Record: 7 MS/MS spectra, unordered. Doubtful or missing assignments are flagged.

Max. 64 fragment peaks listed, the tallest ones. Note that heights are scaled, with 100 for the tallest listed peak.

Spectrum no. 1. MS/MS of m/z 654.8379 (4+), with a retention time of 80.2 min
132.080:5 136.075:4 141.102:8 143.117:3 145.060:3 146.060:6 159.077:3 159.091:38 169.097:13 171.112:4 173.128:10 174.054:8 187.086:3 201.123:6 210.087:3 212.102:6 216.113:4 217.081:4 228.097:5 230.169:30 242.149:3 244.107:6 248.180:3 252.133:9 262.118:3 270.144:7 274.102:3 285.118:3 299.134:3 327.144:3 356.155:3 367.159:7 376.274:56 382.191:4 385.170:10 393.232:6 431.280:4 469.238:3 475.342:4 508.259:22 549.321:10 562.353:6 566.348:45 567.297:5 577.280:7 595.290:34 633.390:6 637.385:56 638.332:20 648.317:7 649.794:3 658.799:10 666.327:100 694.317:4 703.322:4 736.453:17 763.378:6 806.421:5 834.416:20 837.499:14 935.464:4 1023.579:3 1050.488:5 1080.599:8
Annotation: 136.08 is imm Y, 141.10 is internal-AP-CO, 143.12 is internal-LG-CO, 145.06 is internal-GS, 159.08 is internal-SA, 159.09 is imm W, 169.10 is internal-AP, 171.11 is internal-LG, 173.13 is internal-TV-CO, 201.12 is internal-TV, 216.11 is internal-GW-CO, 217.08 is internal-TD, 230.17 is intact tag, 242.15 is internal-ALG, 244.11 is internal-GW, 252.13 is internal-PAT-H2O, 262.12 is internal-AW(kyn), 270.14 is internal-PAT, 274.10 is internal-DSA, 376.27 is y1+, 385.17 is internal-PATD, 393.23 is b1+, 508.26 is b2+, 549.32 is y2-NH3+, 566.35 is y2+, 567.30 is a3+, 577.28 is b3-H2O+, 595.29 is b3+, 637.39 is y3+, 638.33 is a4+, 648.32 is b4-H2O+, 666.33 is b4+, 736.45 is y4+, 763.38 is b5+, 806.42 is a6+, 834.42 is b6+, 837.50 is y5+, 935.46 is b7+, 1023.58 is y6+, 1050.49 is b8+, 1080.60 is y7+
Rank 1: (tmt)-YDSAPATDGSGTALGWTVAW(kyn)K(tmt)
Reliability: probable, 90%

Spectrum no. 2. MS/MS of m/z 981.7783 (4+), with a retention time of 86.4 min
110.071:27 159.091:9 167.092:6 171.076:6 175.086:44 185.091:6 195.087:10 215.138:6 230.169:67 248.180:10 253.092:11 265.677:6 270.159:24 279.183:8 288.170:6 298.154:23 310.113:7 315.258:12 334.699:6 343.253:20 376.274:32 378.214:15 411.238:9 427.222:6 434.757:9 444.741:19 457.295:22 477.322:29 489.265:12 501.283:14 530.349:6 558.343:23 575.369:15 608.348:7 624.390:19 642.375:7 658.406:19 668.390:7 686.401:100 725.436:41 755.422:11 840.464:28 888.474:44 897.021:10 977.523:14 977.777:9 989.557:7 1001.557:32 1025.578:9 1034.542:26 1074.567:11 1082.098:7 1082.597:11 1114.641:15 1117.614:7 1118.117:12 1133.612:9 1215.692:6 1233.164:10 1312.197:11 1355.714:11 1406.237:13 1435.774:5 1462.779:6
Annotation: 110.07 is imm H, 159.09 is imm W, 167.09 is internal-GH-CO, 195.09 is internal-GH, 215.14 is internal-LT, 230.17 is intact tag, 253.09 is internal-HD, 310.11 is internal-GHD, 315.26 is a1+, 343.25 is b1+, 376.27 is y1+, 457.30 is b2+, 477.32 is y2+, 489.27 is y6++, 530.35 is a3+, 558.34 is b3+, 624.39 is y3+, 658.41 is a4+, 668.39 is b4-H2O+, 686.40 is b4+, 725.44 is y4+, 840.46 is y5+, 888.47 is b5+, 977.52 is y6+, 989.56 is y13++, 1001.56 is b6+, 1034.54 is y7+, 1082.10 is y15++, 1082.60 is y15++ isotope, 1114.64 is b7+, 1117.61 is y16++, 1118.12 is y16++ isotope, 1133.61 is y8+, 1215.69 is b8+
Rank 1: (tmt)-INTQW(ox)LLTSGTTEANAWK(tmt)STLVGHDTFTK(tmt)
Reliability: probable, 90%

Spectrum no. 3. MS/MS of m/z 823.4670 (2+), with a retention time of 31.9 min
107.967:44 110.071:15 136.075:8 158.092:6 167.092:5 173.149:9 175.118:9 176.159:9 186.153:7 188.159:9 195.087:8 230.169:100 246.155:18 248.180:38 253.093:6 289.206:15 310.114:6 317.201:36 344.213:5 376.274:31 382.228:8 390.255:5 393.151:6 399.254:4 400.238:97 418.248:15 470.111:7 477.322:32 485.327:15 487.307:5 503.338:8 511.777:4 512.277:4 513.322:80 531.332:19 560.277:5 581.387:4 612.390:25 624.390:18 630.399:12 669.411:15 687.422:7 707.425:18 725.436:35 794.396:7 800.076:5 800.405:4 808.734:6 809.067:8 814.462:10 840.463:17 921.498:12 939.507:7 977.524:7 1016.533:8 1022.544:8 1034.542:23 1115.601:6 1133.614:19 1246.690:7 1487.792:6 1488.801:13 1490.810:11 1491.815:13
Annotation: 110.07 is imm H, 167.09 is internal-GH-CO, 195.09 is internal-GH, 230.17 is intact tag, 253.09 is internal-HD, 289.21 is a1+, 310.11 is internal-GHD, 317.20 is b1+, 376.27 is y1+, 382.23 is b2-H2O+, 400.24 is b2+, 477.32 is y2+, 485.33 is a3+, 511.78 is b8++, 512.28 is b8++ isotope, 513.32 is b3+, 612.39 is b4+, 624.39 is y3+, 669.41 is b5+, 707.43 is y4-H2O+, 725.44 is y4+, 814.46 is precursor-H2O++, 840.46 is y5+, 921.50 is b7+, 977.52 is y6+, 1016.53 is y7-H2O+, 1022.54 is b8+, 1034.54 is y7+, 1115.60 is y8-H2O+, 1133.61 is y8+, 1246.69 is y9+
Rank 1: (tmt)-ST(-h2o)LVGHDTFTK(tmt)
Reliability: probable, 85%
Next best: something unlisted, unlikely, 15%

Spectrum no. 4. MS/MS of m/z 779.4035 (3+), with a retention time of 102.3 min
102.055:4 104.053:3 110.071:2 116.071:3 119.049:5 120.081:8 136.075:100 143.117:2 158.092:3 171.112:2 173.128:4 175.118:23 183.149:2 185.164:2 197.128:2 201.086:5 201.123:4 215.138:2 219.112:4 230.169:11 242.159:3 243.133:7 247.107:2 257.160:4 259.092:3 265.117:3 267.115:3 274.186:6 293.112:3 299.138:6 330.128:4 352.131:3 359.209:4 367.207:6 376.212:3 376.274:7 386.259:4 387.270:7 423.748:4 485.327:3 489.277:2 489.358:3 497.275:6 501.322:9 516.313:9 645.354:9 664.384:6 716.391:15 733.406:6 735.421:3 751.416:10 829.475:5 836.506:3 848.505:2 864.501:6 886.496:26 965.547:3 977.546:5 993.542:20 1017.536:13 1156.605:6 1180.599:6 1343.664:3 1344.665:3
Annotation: 102.06 is imm E, 104.05 is imm M, 136.08 is imm Y, 143.12 is imm K(ac), 158.09 is y1-NH3+, 171.11 is internal-GL, 173.13 is internal-SL-CO, 175.12 is y1+, 201.09 is internal-AE, 201.12 is internal-SL, 215.14 is internal-LE-CO, 230.17 is intact tag, 242.16 is b2-H2O++, 243.13 is internal-LE, 257.16 is y2-NH3+, 259.09 is internal-EE, 265.12 is internal-EY-CO, 274.19 is y2+, 293.11 is internal-EY, 330.13 is internal-AEE, 352.13 is internal-YMG, 367.21 is b4-H2O++, 376.21 is b4++, 387.27 is y3+, 423.75 is b5-H2O++, 497.28 is b6++, 501.32 is b2+, 516.31 is y4+, 645.35 is y5+, 664.38 is b3+, 716.39 is y6+, 733.41 is b4-H2O+, 751.42 is b4+, 829.48 is y7+, 836.51 is a5+, 864.50 is b5+, 886.50 is y8+, 965.55 is a6+, 993.54 is b6+, 1017.54 is y9+, 1156.61 is b7+, 1180.60 is y10+, 1343.66 is y11+, 1344.67 is y11+ isotope
Rank 1: (tmt)-TK(ac)YSLEYYMGLAEELVR
Reliability: probable, 90%

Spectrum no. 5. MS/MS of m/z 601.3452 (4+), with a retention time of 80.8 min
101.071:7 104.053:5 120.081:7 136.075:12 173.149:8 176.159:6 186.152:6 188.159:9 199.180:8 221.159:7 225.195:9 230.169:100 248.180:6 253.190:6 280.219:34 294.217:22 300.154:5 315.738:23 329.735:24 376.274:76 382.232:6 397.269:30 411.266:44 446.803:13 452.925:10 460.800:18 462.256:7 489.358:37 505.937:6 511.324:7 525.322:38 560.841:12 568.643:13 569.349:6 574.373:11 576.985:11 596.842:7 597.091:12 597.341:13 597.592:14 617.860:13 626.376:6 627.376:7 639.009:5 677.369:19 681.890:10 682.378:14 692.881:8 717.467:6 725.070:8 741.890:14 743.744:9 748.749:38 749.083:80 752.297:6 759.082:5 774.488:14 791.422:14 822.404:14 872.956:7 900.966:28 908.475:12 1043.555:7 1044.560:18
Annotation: none made
Rank 1: not identified

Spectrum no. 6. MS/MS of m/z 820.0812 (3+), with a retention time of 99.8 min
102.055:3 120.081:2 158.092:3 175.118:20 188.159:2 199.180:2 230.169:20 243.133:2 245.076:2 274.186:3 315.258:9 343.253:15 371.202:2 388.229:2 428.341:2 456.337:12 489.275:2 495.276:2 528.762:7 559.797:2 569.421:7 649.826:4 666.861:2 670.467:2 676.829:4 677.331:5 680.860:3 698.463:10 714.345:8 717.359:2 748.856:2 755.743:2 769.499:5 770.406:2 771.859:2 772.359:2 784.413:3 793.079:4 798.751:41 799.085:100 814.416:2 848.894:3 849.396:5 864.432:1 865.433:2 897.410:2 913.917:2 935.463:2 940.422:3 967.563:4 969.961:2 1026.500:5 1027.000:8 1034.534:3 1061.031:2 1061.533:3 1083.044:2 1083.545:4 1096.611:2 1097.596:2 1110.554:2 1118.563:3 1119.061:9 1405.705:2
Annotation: 102.06 is imm E, 120.08 is imm F, 158.09 is y1-NH3+, 175.12 is y1+, 230.17 is intact tag, 274.19 is y2+, 315.26 is a1+, 343.25 is b1+, 371.20 is y3-NH3+, 388.23 is y3+, 428.34 is a2+, 456.34 is b2+, 489.28 is y4+, 569.42 is b3+, 649.83 is y11++, 670.47 is a4+, 698.46 is b4+, 714.35 is y12++, 717.36 is y6+, 769.50 is b5+, 771.86 is y13++, 772.36 is y13++ isotope, 798.75 is precursor-CH4SO+++, 799.09 is precursor-CH4SO+++ isotope, 814.42 is precursor-NH3+++, 864.43 is y7+, 935.46 is y8+, 967.56 is b7-CH4SO+, 1034.53 is y9+, 1096.61 is b8-CH4SO+
Rank 1: (tmt)-LLLEAM(ox)DELEVAFNNTNVR + a sodium ion in place of a proton (+21.982 Da) (site open)
Reliability: probable, 90%

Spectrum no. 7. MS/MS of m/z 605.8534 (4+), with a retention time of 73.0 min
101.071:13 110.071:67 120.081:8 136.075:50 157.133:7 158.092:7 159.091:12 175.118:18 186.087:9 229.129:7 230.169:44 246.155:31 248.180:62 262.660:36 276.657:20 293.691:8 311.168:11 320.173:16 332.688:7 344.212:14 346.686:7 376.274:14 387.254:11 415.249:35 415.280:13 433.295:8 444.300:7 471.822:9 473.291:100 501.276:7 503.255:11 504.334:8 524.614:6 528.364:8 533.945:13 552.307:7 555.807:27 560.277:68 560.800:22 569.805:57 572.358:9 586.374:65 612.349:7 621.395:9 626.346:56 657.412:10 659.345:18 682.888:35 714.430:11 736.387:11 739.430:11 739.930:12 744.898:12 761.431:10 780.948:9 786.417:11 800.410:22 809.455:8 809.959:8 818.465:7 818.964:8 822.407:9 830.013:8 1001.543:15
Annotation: 101.07 is imm Q, 110.07 is imm H, 186.09 is internal-GAG, 230.17 is intact tag, 293.69 is y3++, 376.27 is y1+, 444.30 is b2+, 473.29 is y2+, 560.80 is b8-H2O++, 569.81 is b8++, 572.36 is b3+, 586.37 is y3+, 626.35 is b9++, 657.41 is y4+, 682.89 is b10++, 714.43 is y5+, 739.43 is b11++, 739.93 is b11++ isotope, 780.95 is b12-H2O++, 809.46 is b13-H2O++, 809.96 is b13-H2O++ isotope, 818.47 is b13++, 818.96 is b13++ isotope, 1001.54 is b7+
Rank 1: (tmt)-TIQVENSHLILTGAGALN(-nh3)K(tmt)
Reliability: likely, 75%
Next best: something unlisted, unlikely, 25%

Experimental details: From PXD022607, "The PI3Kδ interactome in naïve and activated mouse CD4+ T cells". The sample analysed here came from Mus musculus. Sample conditions: material: CD4+ T cell blasts; extract: streptavidin affinity purification; mixed: p110δ-AviTag vs control pull-down, unstimulated vs TCR-stimulated. Protein cleavage by trypsin. These are HCD spectra acquired on Q Exactive Plus.